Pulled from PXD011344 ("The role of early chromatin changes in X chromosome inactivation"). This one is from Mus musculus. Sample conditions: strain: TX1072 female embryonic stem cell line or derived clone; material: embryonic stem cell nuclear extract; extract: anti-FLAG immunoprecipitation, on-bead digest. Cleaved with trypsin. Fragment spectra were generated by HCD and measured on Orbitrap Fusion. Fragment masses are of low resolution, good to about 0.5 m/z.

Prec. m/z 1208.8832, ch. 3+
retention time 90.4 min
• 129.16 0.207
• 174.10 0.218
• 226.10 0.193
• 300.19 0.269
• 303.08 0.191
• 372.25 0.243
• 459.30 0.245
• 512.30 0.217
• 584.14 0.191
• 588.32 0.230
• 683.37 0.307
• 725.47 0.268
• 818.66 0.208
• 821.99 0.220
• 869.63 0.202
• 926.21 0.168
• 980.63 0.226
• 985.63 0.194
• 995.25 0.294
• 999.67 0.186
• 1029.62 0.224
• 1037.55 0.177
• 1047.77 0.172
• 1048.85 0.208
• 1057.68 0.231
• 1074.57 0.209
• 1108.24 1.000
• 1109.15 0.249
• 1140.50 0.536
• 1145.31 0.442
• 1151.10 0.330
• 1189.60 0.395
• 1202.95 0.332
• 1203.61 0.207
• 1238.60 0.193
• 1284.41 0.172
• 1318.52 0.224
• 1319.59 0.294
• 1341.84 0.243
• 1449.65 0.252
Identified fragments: no assignments
Top hit: not identified